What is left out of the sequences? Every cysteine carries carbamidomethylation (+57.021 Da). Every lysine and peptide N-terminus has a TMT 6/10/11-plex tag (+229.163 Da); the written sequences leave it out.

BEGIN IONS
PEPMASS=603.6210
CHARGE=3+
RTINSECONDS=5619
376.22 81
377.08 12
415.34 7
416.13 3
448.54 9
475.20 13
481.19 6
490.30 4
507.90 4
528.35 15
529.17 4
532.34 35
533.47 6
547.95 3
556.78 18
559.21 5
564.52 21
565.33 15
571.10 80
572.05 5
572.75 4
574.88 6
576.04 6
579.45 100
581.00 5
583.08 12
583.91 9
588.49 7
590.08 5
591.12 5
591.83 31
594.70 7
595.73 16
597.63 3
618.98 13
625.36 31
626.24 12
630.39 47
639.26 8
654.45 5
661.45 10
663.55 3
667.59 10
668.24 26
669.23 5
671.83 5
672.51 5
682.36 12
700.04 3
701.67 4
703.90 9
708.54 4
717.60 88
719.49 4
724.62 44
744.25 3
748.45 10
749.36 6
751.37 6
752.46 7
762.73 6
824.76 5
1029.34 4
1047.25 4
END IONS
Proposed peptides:
#1 S[+79.9663]ADVS[+79.9663]PTTEGVK, moderate, 80%
#2 S[+79.9663]ADVSPT[+79.9663]TEGVK, very weak, 10%
Marked peaks for the leading candidate: y1 at 376.22 | y1 isotope at 377.08 | y2 or b7-H3PO4^2+ at 475.20 | y3 at 532.34 | y3 isotope at 533.47 | y8^2+ at 564.52 | prec-H3PO4^3+ at 571.10 | b3 at 583.08 | b10-H3PO4^2+ at 618.98 | b9-H2O^2+ at 630.39 | b9^2+ at 639.26 | y4 at 661.45 | b10^2+ at 667.59 | b4 at 682.36 | b11^2+ at 717.60 | b5-H3PO4 at 751.37 | b7 at 1047.25

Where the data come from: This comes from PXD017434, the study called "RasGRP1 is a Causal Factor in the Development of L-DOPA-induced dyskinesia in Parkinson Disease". Sample source (organism): Mus musculus. Digestion was done with trypsin. Instrument: Orbitrap Fusion (fragmentation by CID). Fragment tolerance: 0.5 m/z.